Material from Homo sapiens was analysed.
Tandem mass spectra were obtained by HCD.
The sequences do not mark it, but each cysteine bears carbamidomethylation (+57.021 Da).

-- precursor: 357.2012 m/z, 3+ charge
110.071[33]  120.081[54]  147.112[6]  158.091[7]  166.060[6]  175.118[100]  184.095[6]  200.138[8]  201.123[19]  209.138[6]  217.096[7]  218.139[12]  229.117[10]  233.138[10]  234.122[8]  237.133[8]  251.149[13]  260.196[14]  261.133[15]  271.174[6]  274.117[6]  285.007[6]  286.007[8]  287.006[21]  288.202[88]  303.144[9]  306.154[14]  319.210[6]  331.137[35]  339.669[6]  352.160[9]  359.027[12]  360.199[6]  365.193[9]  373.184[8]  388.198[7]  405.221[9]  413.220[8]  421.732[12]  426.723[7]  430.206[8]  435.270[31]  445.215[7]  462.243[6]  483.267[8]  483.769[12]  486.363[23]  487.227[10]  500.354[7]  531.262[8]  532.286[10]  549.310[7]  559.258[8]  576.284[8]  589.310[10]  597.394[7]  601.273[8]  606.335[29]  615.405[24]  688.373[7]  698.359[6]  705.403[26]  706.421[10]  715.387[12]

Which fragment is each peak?
175.118 y1 +R, 288.202 y2 +L, 435.270 y3 +F, 218.139 y3²⁺, 549.310 y4 +N, 606.335 y5 +G, 705.403 y6 +V, 421.732 y7²⁺ +H, 365.193 b3 +NIH, 158.091 y1-NH3, 271.174 y2-NH3, 532.286 y4-NH3, 589.310 y5-NH3, 688.373 y6-NH3, 413.220 y7-NH3²⁺, 200.138 a2, 209.138 internal-HV-CO, 237.133 internal-HV, 251.149 internal-IH, 110.071 H immonium, 120.081 F immonium

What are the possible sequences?
1. NIHVGNFLR (99%)

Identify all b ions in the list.
b3.

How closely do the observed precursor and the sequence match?
The calculated m/z comes out at 357.2016, for an error of -1.0 ppm.